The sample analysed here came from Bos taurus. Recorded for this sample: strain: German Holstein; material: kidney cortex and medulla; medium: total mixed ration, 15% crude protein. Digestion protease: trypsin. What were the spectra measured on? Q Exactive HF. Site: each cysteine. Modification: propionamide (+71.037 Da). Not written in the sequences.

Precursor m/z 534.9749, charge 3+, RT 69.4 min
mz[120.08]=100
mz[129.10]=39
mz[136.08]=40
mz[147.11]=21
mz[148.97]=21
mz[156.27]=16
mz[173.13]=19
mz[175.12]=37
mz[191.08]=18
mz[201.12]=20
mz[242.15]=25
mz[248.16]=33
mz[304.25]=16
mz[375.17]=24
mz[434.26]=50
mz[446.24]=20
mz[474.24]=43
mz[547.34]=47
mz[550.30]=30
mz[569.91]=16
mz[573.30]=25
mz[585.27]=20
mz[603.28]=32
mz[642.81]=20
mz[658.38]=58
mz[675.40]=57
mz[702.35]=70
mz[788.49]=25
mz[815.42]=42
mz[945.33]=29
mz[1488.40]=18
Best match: VPYNVEILQLSVTK (0.99)
Modifications: none
Molecular formula: C74H123N17O22
Calculated monoisotopic mass: 1601.9029 Da
Precursor error: +0.0 ppm
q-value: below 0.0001
Species: Bos taurus
Neutral mass: 1601.903 Da
Order taken from the database: V1-N4, S11-V12
Fragment ions: {"b6": 702.35, "y6-NH3": 658.38, "y6": 675.40, "y4": 434.26, "y5": 547.34, "b4": 474.24, "b7": 815.42, "Imm-Y": 136.08, "y1-H2O": 129.10, "y2": 248.16, "internal PYNVE": 603.28, "b5": 573.30, "y7": 788.49, "internal LQ": 242.15, "internal PYN": 375.17, "y1": 147.11, "a4": 446.24, "internal LS": 201.12, "internal LS-CO": 173.13}